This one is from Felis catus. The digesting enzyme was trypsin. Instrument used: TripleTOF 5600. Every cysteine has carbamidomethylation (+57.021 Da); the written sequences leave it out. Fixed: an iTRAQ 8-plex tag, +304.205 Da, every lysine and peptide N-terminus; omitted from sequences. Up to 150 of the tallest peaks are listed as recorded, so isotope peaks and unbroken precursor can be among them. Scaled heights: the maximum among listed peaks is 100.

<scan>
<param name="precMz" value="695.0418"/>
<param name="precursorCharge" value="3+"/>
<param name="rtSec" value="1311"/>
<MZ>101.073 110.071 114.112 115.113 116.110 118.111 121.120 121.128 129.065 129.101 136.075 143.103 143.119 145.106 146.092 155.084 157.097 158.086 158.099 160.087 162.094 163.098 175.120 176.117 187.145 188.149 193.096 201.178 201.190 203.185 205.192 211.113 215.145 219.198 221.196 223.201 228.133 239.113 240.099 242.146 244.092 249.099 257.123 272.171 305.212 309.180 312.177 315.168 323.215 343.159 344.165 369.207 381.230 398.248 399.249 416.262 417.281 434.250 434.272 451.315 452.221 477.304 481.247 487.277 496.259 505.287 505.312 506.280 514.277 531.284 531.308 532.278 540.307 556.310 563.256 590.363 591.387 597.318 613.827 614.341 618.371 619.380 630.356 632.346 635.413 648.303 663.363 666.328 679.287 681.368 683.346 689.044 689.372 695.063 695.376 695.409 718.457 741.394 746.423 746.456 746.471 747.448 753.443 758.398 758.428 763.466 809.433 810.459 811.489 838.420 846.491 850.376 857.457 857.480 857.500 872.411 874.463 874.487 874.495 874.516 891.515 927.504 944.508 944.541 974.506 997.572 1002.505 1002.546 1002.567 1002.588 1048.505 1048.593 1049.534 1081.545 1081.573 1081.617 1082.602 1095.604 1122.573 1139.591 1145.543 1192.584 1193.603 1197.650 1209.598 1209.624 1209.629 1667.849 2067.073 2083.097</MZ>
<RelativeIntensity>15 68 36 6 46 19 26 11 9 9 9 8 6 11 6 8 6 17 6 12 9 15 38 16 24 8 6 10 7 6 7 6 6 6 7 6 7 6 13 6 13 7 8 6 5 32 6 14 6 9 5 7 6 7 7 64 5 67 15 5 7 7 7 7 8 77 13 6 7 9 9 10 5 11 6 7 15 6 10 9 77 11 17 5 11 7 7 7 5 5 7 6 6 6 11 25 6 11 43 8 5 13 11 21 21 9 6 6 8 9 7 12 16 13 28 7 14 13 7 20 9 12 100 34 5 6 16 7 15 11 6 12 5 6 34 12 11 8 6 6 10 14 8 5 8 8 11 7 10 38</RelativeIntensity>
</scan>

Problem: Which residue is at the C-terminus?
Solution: Residue: arginine (R).

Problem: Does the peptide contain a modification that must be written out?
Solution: No, nothing to report.

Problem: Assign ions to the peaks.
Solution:
m/z 175.12: y1 +R
m/z 416.26: y3 +QL
m/z 531.28: y4 +D
m/z 630.36: y5 +V
m/z 758.43: y6 +Q
m/z 857.48: y7 +V
m/z 944.51: y8 +S
m/z 1081.57: y9 +H
m/z 1209.63: y10 +Q
m/z 434.25: b1 +E
m/z 505.29: b2 +A
m/z 618.37: b3 +L
m/z 746.42: b4 +Q
m/z 874.50: b5 +Q
m/z 1002.55: b6 +Q
m/z 1139.59: b7 +H
m/z 613.83: b8^2 +S
m/z 663.36: b9^2 +V
m/z 1667.85: b12 +QVD
m/z 398.25: y3-18
m/z 741.39: y6-17
m/z 927.50: y8-17
m/z 532.28: y9-18^2
m/z 1192.58: y10-17
m/z 487.28: b2-18
m/z 857.46: b5-17
m/z 1122.57: b7-17
m/z 1209.62: b8-17
m/z 477.30: a2
m/z 846.49: a5
m/z 689.04: precursor-18^3
m/z 228.13: internal VQ
m/z 244.09: internal DQ
m/z 257.12: internal QQ
m/z 343.16: internal QVD
m/z 452.22: internal QHSV
m/z 110.07: Imm-H
m/z 305.21: intact tag
m/z 114.11: tag reporter
m/z 115.11: tag reporter
m/z 116.11: tag reporter
m/z 118.11: tag reporter
m/z 121.12: tag reporter
m/z 619.38: b3+i

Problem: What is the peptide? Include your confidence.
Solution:
  EALQQQHSVQVDQLR (prob. 99%)

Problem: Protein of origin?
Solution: NF-kappa-B essential modulator (IKBKG, A0ABI7VT72), residues 189 to 203.

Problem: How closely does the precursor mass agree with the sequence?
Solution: The error is -4.3 ppm, given a calculated m/z of 695.0448.

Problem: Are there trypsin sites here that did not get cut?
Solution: Missed sites: 0.